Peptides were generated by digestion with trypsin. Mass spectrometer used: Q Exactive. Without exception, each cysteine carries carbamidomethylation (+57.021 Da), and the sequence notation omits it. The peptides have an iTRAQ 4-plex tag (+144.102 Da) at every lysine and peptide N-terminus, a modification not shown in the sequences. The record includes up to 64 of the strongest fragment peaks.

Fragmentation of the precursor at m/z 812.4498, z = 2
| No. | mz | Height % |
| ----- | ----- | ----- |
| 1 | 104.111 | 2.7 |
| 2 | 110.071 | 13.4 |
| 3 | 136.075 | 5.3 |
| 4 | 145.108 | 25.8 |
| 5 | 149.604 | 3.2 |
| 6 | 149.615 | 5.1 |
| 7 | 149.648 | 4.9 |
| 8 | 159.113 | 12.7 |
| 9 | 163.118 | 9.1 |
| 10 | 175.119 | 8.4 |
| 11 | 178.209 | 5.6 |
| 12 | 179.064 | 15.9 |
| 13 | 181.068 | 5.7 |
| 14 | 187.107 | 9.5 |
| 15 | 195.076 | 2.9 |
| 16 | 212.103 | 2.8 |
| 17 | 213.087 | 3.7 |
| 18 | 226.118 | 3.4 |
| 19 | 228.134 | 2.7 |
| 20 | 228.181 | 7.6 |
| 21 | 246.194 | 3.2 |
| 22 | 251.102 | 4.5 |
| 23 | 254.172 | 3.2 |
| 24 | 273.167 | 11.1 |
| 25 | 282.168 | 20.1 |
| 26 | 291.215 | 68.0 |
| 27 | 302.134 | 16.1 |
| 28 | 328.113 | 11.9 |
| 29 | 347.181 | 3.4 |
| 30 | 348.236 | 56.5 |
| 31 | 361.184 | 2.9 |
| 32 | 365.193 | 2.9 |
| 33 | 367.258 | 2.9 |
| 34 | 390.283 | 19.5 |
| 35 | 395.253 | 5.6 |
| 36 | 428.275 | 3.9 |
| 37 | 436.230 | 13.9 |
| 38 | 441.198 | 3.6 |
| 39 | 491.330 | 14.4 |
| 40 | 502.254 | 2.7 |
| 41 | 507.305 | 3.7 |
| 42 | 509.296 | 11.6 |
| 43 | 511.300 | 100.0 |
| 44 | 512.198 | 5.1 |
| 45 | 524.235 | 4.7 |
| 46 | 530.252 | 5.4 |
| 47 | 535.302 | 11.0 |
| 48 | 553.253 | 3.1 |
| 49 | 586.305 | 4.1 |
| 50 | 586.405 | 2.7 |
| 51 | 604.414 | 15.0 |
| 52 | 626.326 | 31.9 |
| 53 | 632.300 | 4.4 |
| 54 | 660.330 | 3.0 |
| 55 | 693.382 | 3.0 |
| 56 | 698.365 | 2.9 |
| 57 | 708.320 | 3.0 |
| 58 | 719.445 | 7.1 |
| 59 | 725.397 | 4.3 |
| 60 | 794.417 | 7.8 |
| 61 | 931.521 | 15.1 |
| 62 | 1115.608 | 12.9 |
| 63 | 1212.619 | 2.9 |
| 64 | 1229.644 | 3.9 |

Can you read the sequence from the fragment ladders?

Precursor m/z 812.4498, charge 2+, neutral mass 1622.885 Da.

For the y series, read from the C-terminus and start from water plus a proton (19.018):
y1 291.215: +272.197 = K(+144.10)
y2 390.283: +99.068 = V
y3 491.330: +101.047 = T
y4 604.414: +113.084 = L/I
y5 719.445: +115.031 = D
y7 931.521: +212.076 = perhaps D + P (order unknown)
y9 1115.608: +184.087 = perhaps P + S (order unknown)
y10 1229.644: +114.036 = N
From the final y ion to the full peptide (MH+): 394.25 = perhaps H + L/I, after taking off the terminal +144.10 (order unknown)

b ladder as read from the N-terminus, with a proton (1.007) as the base:
b1 282.168: +281.161 = H with the terminal +144.10
b2 395.253: +113.085 = L/I
b3 509.296: +114.043 = N
b5 693.382: +184.086 = perhaps P + S (order unknown)

Partial sequence: HLN[184.086][212.076]DLTVK. L = Leu or Ile.

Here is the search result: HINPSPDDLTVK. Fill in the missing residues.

184.086: PS, 184.085 by calculation
212.076: PD, 212.080 by calculation
Whole peptide: calculated 1622.887 Da, measured 1622.885.

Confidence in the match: confident, 99%
Fragment assignments: {"y1": 291.215, "tag ion": 145.108, "b1": 282.168, "y2": 390.283, "y7": 931.521, "y4": 604.414, "y3": 491.330, "imm H": 110.071, "y9": 1115.608, "int(PDD)": 328.113, "b3": 509.296, "y5": 719.445, "b2": 395.253, "int(PSPDD)": 512.198, "y10": 1229.644, "int(PDDL)": 441.198, "a1": 254.172, "b5": 693.382, "y10-NH3": 1212.619, "a2": 367.258, "y4-H2O": 586.405}